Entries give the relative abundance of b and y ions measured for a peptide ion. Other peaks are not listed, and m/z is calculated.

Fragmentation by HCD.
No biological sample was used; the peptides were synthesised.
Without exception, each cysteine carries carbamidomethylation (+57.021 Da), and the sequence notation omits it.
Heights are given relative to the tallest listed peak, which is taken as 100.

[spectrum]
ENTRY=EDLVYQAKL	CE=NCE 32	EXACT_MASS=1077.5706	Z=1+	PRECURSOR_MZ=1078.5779
m/z          rel. int.    assignment
--------------------------------------
245.077      34           b2
260.197      25           y2
331.234      17           y3
358.161      100          b3
457.229      59           b4
459.293      23           y4
620.293      23           b5
622.356      44           y5
721.424      6            y6
748.351      9            b6
819.388      13           b7
834.508      9            y7
947.483      3            b8
949.535      2            y8

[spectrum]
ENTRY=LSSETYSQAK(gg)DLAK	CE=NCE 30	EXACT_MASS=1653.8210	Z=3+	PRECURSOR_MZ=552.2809
m/z          rel. int.    assignment
--------------------------------------
147.113      29           y1
201.123      54           b2
218.150      25           y2
331.234      17           y3
380.222      6            y6²⁺
417.198      3            b4
444.251      5            y7²⁺
446.261      35           y4
487.767      18           y8²⁺
569.299      21           y9²⁺
619.822      34           y10²⁺
681.309      5            b6
684.344      8            y11²⁺
688.399      50           y5
719.346      13           b12²⁺
727.860      34           y12²⁺
759.436      77           y6
768.341      3            b7
771.376      52           y13²⁺
887.495      32           y7
974.527      100          y8
1137.590     29           y9
1238.638     18           y10

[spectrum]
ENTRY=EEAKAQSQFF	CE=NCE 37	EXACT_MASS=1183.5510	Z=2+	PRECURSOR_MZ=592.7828
m/z          rel. int.    assignment
--------------------------------------
166.086      100          y1
259.092      17           b2
313.155      76           y2
330.130      5            b3
441.213      4            y3
458.225      5            b4
510.243      2            b9²⁺
529.262      16           b5
656.304      2            y5
657.320      11           b6
727.341      5            y6
744.352      11           b7
872.411      12           b8
926.473      5            y8